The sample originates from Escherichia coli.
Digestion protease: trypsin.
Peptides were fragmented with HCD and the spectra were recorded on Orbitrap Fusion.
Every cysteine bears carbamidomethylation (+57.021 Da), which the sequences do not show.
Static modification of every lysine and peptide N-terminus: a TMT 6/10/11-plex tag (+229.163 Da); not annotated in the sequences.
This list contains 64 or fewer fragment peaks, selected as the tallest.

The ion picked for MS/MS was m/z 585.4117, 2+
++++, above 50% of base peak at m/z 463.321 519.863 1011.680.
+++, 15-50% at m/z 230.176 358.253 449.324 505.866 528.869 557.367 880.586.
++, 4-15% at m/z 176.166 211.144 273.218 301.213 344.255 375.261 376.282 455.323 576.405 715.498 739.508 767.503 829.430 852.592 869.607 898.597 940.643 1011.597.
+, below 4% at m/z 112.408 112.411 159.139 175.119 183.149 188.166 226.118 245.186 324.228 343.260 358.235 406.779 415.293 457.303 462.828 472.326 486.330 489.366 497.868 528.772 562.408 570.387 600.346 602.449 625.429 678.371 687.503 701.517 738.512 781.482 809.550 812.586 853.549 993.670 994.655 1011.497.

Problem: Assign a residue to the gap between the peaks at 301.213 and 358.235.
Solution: The gap is 57.022, which matches glycine (G), residue mass 57.021.

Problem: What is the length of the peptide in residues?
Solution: 7 residues.

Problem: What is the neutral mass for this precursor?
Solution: (m/z − 1.00728) × 2 = 1168.809 Da.

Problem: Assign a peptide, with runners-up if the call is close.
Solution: AGKPLLI (0.98)

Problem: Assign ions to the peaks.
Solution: 245.186 -> y2; 455.323 -> y4; 812.586 -> y5; 869.607 -> y6; 301.213 -> b1; 358.235 -> b2; 715.498 -> b3; 406.779 -> b4^2+; 463.321 -> b5^2+; 519.863 -> b6^2+; 852.592 -> y6-NH3; 273.218 -> a1; 687.503 -> a3; 576.405 -> precursor-H2O^2+; 625.429 -> int(GKPL)